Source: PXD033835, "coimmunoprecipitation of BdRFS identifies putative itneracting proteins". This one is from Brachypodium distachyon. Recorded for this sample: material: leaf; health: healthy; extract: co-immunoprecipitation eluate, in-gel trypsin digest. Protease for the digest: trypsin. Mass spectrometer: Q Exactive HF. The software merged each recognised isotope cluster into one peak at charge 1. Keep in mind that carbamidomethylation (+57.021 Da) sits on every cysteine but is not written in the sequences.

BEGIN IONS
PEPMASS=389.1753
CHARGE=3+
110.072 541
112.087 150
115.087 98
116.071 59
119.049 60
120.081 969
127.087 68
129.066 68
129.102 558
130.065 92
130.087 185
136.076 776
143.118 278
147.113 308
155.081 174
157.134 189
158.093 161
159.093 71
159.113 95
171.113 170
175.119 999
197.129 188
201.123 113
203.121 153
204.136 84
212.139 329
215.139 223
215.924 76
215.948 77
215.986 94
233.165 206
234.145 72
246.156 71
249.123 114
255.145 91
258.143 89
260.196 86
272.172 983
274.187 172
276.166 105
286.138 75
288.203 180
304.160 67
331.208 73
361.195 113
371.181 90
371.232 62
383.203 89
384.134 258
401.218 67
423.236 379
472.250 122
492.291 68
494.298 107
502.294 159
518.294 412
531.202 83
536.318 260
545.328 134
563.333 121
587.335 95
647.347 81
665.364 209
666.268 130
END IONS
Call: N(+0.98)MHFYAEPR
ID confidence: 98%
Modified residues: deamidation on N1 | Precursor error: +1.6 ppm | Matched intensity: 41% | Bond coverage: 6 of 8
Annotation: y1+ = 175.12 | y2+ = 272.17 | y3+ = 401.22 | y4+ = 472.25 | b3+ = 384.13 | b4+ = 531.20 | y1-NH3+ = 158.09 | y2-NH3+ = 255.15 | y3-H2O+ = 383.20 | immonium H = 110.07 | immonium R-NH3 = 112.09 | immonium F = 120.08 | immonium Y = 136.08